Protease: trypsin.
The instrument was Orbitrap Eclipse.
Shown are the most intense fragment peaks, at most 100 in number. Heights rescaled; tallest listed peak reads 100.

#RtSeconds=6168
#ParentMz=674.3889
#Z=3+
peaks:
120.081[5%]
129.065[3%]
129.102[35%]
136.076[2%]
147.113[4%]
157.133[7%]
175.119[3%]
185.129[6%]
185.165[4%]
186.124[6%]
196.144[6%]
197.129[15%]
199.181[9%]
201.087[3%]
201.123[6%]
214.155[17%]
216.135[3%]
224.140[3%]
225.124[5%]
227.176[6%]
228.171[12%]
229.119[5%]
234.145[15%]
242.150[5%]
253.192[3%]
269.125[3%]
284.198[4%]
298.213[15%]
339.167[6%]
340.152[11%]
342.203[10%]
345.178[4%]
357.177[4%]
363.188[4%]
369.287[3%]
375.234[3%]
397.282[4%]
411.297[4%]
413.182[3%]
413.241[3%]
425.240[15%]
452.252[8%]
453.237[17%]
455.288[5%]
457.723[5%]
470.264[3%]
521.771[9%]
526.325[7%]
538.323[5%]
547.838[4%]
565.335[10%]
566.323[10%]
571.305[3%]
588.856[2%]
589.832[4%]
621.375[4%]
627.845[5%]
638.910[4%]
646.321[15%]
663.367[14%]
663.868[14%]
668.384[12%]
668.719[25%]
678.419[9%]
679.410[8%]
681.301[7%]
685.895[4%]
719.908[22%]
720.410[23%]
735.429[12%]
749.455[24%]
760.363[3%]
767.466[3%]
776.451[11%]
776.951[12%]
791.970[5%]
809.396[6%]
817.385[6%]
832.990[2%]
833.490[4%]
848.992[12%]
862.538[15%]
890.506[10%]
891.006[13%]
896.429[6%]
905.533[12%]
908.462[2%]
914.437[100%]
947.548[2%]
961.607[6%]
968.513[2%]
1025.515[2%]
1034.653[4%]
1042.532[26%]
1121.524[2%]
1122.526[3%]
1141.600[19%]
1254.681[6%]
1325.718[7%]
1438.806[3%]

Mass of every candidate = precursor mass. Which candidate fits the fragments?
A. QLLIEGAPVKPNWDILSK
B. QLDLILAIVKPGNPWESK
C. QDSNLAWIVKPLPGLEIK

Answer: B (QLDLILAIVKPGNPWESK).

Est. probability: 0.99
Fragment ions: {"y1-H2O": 129.102, "y1": 147.113, "LA-CO internal": 157.133, "LA internal": 185.129, "LI-CO internal": 199.181, "LD-CO internal": 201.123, "a2": 214.155, "y2-H2O": 216.135, "b2-H2O": 224.140, "b2-NH3": 225.124, "LI internal": 227.176, "VK internal": 228.171, "LD internal": 229.119, "y2": 234.145, "b2": 242.150, "PGN internal": 269.125, "AIV internal": 284.198, "ILA internal": 298.213, "b3-H2O": 339.167, "b3-NH3": 340.152, "LDL internal": 342.203, "y3-H2O": 345.178, "b3": 357.177, "y3": 363.188, "LAIV internal": 397.282, "LILA internal": 411.297, "PWE internal": 413.182, "b4-H2O": 452.252, "b4-NH3": 453.237, "LDLI internal": 455.288, "y8²⁺": 457.723, "b4": 470.264, "y9²⁺": 521.771, "b5-H2O": 565.335, "b5-NH3": 566.323, "y10²⁺": 571.305, "y11²⁺": 627.845, "y5": 646.321, "y12²⁺": 663.367, "y12²⁺ iso1": 663.868, "prec-H2O³⁺": 668.384, "prec-H2O³⁺ iso1": 668.719, "b6-H2O": 678.419, "b6-NH3": 679.410, "PGNPWE internal": 681.301, "y13²⁺": 719.908, "y13²⁺ iso1": 720.410, "b7-H2O": 749.455, "y6": 760.363, "b7": 767.466, "y14²⁺": 776.451, "y14²⁺ iso1": 776.951, "y7": 817.385, "y15²⁺": 832.990, "y15²⁺ iso1": 833.490, "b8-H2O": 862.538, "y16²⁺": 890.506, "y16²⁺ iso1": 891.006, "y8-H2O": 896.429, "y8": 914.437, "b9-H2O": 961.607, "y9-NH3": 1025.515, "y9": 1042.532, "y10": 1141.600, "y11": 1254.681, "y12": 1325.718, "y13": 1438.806}